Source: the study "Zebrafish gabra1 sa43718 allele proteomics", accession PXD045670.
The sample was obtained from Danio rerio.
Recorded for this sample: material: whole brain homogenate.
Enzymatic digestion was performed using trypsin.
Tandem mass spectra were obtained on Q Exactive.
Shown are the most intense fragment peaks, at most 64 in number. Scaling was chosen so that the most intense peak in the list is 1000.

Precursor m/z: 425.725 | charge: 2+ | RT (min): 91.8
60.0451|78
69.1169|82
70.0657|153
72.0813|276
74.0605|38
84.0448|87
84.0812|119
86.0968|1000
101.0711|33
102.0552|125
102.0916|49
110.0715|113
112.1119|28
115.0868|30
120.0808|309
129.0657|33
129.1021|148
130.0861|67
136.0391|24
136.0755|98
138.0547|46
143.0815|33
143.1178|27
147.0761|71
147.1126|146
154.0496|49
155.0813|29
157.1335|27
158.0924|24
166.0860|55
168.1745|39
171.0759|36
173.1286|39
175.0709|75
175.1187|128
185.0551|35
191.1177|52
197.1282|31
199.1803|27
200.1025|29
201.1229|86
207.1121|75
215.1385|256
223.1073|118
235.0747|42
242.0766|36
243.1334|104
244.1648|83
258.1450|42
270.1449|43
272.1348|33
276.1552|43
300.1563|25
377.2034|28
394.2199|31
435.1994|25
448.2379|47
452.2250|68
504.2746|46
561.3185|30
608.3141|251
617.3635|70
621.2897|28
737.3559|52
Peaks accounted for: 175.1187: y1 +R, 452.2250: y3 +YN, 608.3141: y5 +GV, 737.3559: y6 +E, 243.1334: b2 +LE, 300.1563: b3 +G, 158.0924: y1-NH3, 272.1348: y2-NH3, 435.1994: y3-NH3, 215.1385: a2, 72.0813: Imm-V, 84.0448: Imm-E-H2O, 86.0968: Imm-L/I, 102.0552: Imm-E, 136.0755: Imm-Y
Peptide matches:
* LEGVYNR - 0.99
PTMs: none | Matched intensity: 46% | Bonds covered: 5 of 6 | Protein match: Large ribosomal subunit protein eL33 (rpl35a, Q6DGM0) | Position in protein: 30-36